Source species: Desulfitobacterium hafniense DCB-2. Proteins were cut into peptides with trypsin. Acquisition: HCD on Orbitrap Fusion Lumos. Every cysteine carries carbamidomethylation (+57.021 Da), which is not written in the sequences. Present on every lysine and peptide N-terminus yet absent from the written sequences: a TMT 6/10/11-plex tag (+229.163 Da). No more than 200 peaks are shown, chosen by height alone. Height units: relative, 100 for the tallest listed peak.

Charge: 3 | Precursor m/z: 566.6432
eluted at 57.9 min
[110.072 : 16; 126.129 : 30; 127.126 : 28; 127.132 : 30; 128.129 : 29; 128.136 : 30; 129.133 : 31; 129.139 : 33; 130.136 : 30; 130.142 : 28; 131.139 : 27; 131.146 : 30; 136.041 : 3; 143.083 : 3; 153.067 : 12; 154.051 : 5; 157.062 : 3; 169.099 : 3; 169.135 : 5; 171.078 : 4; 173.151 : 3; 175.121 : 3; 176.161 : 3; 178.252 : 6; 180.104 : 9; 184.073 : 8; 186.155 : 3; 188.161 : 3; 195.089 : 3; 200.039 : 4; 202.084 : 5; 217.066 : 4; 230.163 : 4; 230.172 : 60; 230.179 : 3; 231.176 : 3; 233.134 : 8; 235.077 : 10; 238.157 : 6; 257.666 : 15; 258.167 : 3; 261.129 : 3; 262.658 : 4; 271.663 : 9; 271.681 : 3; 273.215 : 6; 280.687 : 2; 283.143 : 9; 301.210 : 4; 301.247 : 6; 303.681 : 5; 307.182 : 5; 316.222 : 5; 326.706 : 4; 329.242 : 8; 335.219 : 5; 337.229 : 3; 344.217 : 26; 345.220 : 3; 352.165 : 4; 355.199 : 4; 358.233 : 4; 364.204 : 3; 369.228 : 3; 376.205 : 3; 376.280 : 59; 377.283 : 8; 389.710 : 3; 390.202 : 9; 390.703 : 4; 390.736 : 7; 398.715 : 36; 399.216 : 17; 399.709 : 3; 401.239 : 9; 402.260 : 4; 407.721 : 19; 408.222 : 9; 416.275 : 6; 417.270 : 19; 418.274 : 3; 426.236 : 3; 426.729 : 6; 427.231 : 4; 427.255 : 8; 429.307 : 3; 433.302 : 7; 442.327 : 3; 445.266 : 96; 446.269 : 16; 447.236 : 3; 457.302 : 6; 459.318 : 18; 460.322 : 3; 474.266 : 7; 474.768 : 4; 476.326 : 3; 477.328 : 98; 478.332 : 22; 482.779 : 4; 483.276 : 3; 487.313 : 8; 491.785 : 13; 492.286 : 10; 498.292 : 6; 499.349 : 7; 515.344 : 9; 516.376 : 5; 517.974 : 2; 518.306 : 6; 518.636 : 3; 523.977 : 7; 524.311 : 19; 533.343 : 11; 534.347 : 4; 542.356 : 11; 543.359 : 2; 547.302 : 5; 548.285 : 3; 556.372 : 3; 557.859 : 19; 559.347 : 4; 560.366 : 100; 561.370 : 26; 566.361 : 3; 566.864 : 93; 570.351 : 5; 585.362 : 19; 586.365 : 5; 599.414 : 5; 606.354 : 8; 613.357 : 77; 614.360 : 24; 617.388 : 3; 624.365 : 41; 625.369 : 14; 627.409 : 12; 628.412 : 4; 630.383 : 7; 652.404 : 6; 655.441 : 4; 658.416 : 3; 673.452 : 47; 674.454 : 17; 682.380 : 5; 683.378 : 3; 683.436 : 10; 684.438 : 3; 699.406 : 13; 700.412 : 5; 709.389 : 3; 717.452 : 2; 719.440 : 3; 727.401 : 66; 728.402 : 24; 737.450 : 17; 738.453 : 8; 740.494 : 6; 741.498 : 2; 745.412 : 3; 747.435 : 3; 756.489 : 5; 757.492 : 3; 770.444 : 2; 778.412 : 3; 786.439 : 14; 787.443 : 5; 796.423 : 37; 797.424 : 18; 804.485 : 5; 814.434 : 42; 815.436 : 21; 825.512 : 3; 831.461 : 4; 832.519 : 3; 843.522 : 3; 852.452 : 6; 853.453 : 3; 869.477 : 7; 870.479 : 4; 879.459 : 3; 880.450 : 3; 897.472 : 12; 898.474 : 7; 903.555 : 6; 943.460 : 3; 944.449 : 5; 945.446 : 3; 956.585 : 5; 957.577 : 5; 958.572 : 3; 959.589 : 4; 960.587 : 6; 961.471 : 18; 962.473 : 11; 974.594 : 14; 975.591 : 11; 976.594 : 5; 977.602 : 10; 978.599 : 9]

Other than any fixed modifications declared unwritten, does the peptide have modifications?
Yes, the following: oxidation on M7 and oxidation on M9.

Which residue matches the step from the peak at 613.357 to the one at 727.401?
They sit 114.044 apart, and that matches asparagine (N) (residue mass 114.043).

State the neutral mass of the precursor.
Neutral mass: 1696.908 Da; formula: (m/z − 1.00728) × 3.

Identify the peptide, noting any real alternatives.
NTPANSM(ox)IM(ox)TK 0.99

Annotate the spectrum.
y3-CH4SO = 560.366, y2 = 477.328, b2 = 445.266, b4 = 613.357, b5 = 727.401, whole tag = 230.172, y1 = 376.280, y4-CH4SO = 673.452, b6 = 814.434, y3 = 624.365, b6-H2O = 796.423, tag reporter = 129.139, tag reporter = 129.133, tag reporter = 128.136, tag reporter = 126.129, tag reporter = 127.132, tag reporter = 131.146, tag reporter = 130.136, tag reporter = 128.129, tag reporter = 130.142, tag reporter = 127.126, tag reporter = 131.139, b1 = 344.217, y3-CH4SO 13C = 561.370, b5 13C = 728.402, b4 13C = 614.360, y2 13C = 478.332, b6 13C = 815.436, b3-H2O = 524.311, a4 = 585.362, a2 = 417.270, y2-H2O = 459.318, b7 = 961.471, b6-H2O 13C = 797.424, y4-CH4SO 13C = 674.454, y4 = 737.450, b2 13C = 446.269, y3 13C = 625.369, a6 = 786.439, a5 = 699.406, b7-CH4SO = 897.472, b7 13C = 962.473, int(SM(ox)) = 235.077, int(PAN) = 283.143, y3-H2O = 606.354, b2-H2O = 427.255, int(NS-H2O) = 184.073, y1 13C = 377.283, int(M(ox)I-CO) = 233.134, y4 13C = 738.453, b7-CH4SO 13C = 898.474, a5 13C = 700.412, a1 = 316.222, a6 13C = 787.443, b7-NH3 = 944.449, y3-H2O++ = 303.681, a4 13C = 586.365, int(NS) = 202.084, y2-H2O++ = 230.163, int(SM(ox)-H2O) = 217.066, whole tag 13C = 231.176, b5-H2O = 709.389, int(M(ox)I) = 261.129, b7-NH3 13C = 945.446, y2-H2O 13C = 460.322, y4-CH4SO++ = 337.229, a2 13C = 418.274, int(PA) = 169.099, b1 13C = 345.220, y4-H2O = 719.440, b7-H2O = 943.460, y4++ = 369.228